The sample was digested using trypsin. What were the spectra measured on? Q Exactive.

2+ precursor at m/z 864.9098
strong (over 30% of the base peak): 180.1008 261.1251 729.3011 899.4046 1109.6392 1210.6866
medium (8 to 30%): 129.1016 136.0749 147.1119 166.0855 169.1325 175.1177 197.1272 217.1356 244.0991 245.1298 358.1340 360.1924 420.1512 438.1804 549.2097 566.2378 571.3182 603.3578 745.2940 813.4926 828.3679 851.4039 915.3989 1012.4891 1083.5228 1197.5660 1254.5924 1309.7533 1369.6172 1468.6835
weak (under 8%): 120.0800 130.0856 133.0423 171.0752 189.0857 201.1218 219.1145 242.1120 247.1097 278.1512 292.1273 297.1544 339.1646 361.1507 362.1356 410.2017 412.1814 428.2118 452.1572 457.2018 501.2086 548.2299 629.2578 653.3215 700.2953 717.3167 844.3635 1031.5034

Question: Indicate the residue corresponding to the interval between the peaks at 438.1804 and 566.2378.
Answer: A gap of 128.0574 fits glutamine (Q), residue mass 128.0586.

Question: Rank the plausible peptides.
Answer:
- LM(ox)VDGNAIAVYQC(cam)MK, 0.99

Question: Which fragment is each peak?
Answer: 261.1251 (b2), 899.4046 (y7), 729.3011 (y5), 1012.4891 (y8), 828.3679 (y6), 438.1804 (y3), 1468.6835 (y13), 1369.6172 (y12), 1254.5924 (y11), 566.2378 (y4), 1083.5228 (y9), 549.2097 (y4-NH3), 147.1119 (y1), 197.1272 (b2-CH4SO), 129.1016 (y1-H2O), 360.1924 (b3), 136.0749 (imm. Y), 1197.5660 (y10), 358.1340 (int. DGNA), 133.0423 (imm. C(cam)), 130.0856 (y1-NH3), 717.3167 (b7), 292.1273 (int. YQ), 700.2953 (b7-NH3), 452.1572 (int. YQC(cam)), 548.2299 (y4-H2O), 362.1356 (int. M(ox)VD), 247.1097 (int. M(ox)V), 278.1512 (y2), 653.3215 (b7-CH4SO), 219.1145 (int. M(ox)V-CO), 629.2578 (b6-NH3)

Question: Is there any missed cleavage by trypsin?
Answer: Missed sites: 0.

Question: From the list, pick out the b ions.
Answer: b2, b3 and b7.

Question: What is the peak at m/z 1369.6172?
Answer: What appears at m/z 1369.6172 is y12, namely the last 12 residues (DGNAIAVYQCMK), charge 1+.

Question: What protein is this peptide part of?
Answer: Glyceraldehyde-3-phosphate dehydrogenase (GAPDHS, A0A671WFH9), residues 66 to 80.